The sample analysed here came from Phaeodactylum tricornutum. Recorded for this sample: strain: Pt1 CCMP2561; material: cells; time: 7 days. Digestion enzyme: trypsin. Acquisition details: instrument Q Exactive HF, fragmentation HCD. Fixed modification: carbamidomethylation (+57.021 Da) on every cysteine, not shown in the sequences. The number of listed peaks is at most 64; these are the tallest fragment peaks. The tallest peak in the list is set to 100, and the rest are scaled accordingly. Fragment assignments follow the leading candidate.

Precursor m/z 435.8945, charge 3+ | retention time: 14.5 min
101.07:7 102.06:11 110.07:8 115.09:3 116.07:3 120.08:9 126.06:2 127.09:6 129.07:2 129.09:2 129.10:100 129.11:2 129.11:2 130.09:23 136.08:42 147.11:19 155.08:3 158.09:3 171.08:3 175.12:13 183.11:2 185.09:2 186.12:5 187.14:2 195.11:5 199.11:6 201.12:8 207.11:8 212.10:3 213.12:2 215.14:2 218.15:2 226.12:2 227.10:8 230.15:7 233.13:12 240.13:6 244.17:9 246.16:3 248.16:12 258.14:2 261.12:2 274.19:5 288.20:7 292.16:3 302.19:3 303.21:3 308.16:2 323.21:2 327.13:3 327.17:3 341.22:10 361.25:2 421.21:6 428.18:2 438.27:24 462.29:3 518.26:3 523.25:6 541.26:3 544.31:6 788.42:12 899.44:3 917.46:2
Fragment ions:
147.11 y(1)
248.16 y(2)
361.25 y(3)
462.29 y(4)
788.42 y(7)
917.46 y(8)
261.12 b(2)
195.11 b(3)²⁺
518.26 b(4)
308.16 b(5)²⁺
129.10 y(1)-H2O
130.09 y(1)-NH3
230.15 y(2)-H2O
116.07 y(2)-NH3²⁺
899.44 y(8)-H2O
233.13 a(2)
327.13 int. PND
421.21 int. YKE
428.18 int. PNDT
541.26 int. PNDTL
102.06 imm. E
136.08 imm. Y
Leading candidate: PYKEPNDTLTK
Certainty: almost certain, 99%
Other candidates: none in contention
PTMs: none
Calculated monoisotopic mass: 1304.6612 Da
Precursor error: +0.3 ppm
Explained intensity: 57%
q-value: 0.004
Source protein: Acyl-coenzyme A dehydrogenase (PHATRDRAFT_11014, B7FTR6)
Residues: 643-653
Protein's organism: Phaeodactylum tricornutum
Order not shown by the fragments: P1-Y2, N6-D7